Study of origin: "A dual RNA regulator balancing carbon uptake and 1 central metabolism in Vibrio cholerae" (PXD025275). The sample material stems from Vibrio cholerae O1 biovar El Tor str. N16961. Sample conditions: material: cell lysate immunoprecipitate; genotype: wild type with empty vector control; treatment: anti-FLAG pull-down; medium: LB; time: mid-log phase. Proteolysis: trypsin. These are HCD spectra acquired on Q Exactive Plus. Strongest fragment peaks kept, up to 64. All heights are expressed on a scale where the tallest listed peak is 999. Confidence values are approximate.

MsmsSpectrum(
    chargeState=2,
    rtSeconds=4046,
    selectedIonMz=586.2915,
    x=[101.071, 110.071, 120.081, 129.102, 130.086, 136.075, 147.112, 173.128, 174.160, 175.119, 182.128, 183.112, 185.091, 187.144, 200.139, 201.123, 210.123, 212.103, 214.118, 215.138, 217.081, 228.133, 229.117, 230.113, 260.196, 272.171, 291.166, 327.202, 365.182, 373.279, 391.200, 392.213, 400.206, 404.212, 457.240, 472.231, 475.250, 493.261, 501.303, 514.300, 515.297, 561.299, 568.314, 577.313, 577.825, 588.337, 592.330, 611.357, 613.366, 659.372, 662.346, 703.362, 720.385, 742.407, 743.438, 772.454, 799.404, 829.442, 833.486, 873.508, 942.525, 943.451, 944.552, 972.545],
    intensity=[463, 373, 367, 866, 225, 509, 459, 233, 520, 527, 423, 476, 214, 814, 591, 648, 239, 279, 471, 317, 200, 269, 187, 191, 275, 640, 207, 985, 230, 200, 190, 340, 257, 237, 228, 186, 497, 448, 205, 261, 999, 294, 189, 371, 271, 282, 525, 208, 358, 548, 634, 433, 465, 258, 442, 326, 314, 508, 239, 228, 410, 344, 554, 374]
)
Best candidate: DLGSHTLEGSR - very strong
Formula: C47H78N16O19; Monoisotopic mass: 1170.5629 Da; Mass error: +4.7 ppm; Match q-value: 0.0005; Protein match: Glutamate decarboxylase, putative (VC_1149, Q9KSV7); Protein positions: 374-384; Species: Vibrio cholerae; Order not fixed by the main ion series: D1-L2, G3-S4, L7-S10
Peak annotations: a2+ at 201.123, y6+ at 662.346, y1+ at 175.119, imm. H at 110.071, y9+ at 943.451, y7+ at 799.404, y5+ at 561.299, y7++ at 400.206, y7-H2O++ at 391.200, b2+ at 229.117, y9++ at 472.231